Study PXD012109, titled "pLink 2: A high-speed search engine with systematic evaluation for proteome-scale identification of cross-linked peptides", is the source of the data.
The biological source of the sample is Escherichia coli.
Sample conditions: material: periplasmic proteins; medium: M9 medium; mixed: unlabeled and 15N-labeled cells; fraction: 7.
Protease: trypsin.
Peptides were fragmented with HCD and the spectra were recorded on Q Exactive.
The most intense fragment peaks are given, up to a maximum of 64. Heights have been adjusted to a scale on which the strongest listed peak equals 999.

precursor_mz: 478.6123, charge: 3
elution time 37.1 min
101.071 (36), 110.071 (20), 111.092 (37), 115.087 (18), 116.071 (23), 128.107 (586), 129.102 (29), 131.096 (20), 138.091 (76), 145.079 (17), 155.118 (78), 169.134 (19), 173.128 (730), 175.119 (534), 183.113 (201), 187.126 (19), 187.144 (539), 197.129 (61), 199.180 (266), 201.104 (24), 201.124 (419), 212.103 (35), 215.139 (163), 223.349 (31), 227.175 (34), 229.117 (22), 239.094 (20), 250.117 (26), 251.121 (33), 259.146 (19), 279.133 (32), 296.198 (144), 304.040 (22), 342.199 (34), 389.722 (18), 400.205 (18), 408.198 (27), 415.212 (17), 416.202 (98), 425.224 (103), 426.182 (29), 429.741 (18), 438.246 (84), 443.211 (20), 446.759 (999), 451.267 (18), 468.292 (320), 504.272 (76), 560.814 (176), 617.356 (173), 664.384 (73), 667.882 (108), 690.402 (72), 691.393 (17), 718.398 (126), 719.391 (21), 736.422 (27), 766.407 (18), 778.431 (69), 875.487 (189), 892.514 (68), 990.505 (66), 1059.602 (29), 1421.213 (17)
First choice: VTIIDPNGRPPVR
Probability: 99%
Competing matches: none found
Calculated monoisotopic mass: 1432.8150 Da
Mass error: +0.0 ppm
Cleavages seen: 7 of 12
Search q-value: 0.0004
Protein's organism: Escherichia coli
Observed mass: 1432.815 Da
Order not shown by the fragments: P6-R9, P10-V12
Peaks accounted for:
- int(PV-28), 169.134
- a2, 173.128
- y1, 175.119
- b2-18, 183.113
- int(TI-28), 187.144
- int(PV), 197.129
- int(II-28), 199.180
- b2, 201.124
- int(PN), 212.103
- int(TI), 215.139
- int(II), 227.175
- int(ID), 229.117
- b3-18, 296.198
- int(IID), 342.199
- y7-17^2+, 389.722
- int(PNGR), 425.224
- y8-17^2+, 438.246
- y8^2+, 446.759
- y4-17, 451.267
- y4, 468.292
- y9^2+, 504.272
- y10^2+, 560.814
- y11^2+, 617.356
- y6-17, 664.384
- y12^2+, 667.882
- y7-17, 778.431
- y8-17, 875.487
- y8, 892.514
- y9-17, 990.505